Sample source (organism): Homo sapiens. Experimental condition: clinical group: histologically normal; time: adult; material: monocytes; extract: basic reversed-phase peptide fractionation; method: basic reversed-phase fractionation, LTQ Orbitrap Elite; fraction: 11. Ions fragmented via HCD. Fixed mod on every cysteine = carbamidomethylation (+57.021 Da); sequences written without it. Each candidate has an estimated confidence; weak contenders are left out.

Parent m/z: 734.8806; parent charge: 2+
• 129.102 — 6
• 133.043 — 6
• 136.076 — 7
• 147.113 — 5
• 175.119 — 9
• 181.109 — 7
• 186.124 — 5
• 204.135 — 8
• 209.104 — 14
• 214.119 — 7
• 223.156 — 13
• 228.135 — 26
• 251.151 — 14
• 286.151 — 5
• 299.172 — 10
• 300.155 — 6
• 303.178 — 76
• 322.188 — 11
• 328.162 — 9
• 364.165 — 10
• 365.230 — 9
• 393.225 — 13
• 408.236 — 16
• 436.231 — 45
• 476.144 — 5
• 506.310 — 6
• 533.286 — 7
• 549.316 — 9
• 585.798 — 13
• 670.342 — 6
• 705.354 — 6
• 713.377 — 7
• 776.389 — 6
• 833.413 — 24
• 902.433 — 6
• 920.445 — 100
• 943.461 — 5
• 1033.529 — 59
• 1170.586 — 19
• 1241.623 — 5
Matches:
1) (+43.01)-ALAHISGATSVDQR (high, 99%)
Modified residues: carbamylation on the N-terminus | Molecular formula: C60H101N21O22 | Matched intensity: 79% | Backbone bonds with an ion: 9 of 13 | Protein match: Nucleolar RNA helicase 2 (DDX21, Q9NR30) | Species: Homo sapiens | Order taken from the database: A1-L2, T9-D12
Annotation:
ion	m/z
y1+ +R	175.12
y2+ +Q	303.18
y6+	705.35
y7+ +A	776.39
y8+ +G	833.41
y9+ +S	920.45
y10+ +I	1033.53
y11+ +H	1170.59
y11++	585.80
y12+ +A	1241.62
b2+ +(+43.01)-AL	228.14
b3+ +A	299.17
b4+ +H	436.23
b5+ +I	549.32
y2-NH3+	286.15
y9-H2O+	902.43
a4+	408.24
int AH-CO	181.11
int AH	209.10
int HI-CO	223.16
int HI	251.15
int LAH	322.19